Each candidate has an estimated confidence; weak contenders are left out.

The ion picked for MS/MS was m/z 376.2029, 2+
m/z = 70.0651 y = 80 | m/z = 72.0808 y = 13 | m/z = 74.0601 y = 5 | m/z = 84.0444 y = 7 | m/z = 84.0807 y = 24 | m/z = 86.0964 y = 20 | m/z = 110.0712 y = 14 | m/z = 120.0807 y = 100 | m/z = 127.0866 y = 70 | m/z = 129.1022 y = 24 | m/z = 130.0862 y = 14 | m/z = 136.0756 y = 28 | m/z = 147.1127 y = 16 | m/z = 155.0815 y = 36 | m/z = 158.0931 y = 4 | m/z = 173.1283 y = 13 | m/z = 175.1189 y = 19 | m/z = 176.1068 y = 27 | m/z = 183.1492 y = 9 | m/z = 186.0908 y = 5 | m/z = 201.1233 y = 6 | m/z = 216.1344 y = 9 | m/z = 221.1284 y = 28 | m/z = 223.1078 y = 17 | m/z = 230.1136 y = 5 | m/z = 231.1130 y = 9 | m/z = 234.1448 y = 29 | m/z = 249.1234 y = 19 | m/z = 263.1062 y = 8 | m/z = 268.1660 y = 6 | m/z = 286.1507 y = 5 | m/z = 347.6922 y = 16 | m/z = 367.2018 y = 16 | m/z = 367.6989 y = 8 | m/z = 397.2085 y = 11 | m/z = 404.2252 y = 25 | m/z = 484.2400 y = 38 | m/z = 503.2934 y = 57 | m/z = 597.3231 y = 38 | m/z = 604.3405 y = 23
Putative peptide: GPLSYSK
Estimated confidence: 99%
Could also be: none
Formula: C34H54N8O11
Theoretical neutral mass: 750.3912 Da
Cleavages seen: 6 of 6
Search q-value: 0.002
From protein: Lumican (LUM, P51884)
Location: 299-305
Measured neutral mass: 750.391 Da
Peptide ends: one end was not made by the enzyme
Order not fixed by the main ion series: none
Peak identities: {"y1": 147.1127, "y2": 234.1448, "y3": 397.2085, "y4": 484.2400, "y5": 597.3231, "y6^2": 347.6922, "b2": 155.0815, "b3": 268.1660, "y1-18": 129.1022, "y1-17": 130.0862, "y2-18": 216.1344, "a2": 127.0866, "prec-18^2": 367.2018, "LS-28 internal": 173.1283, "LS internal": 201.1233, "immonium P": 70.0651, "immonium K-17": 84.0807, "immonium L/I": 86.0964, "immonium Y": 136.0756}

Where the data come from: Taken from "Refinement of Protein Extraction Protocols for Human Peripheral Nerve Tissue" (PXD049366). Source organism: Homo sapiens. The sample: material: sural nerve tissue, fresh frozen; extract: RIPA buffer then 8 M urea, Bullet Blender; dose: 10000 µg tissue. Cleaved with trypsin. Measured on Orbitrap Eclipse (HCD).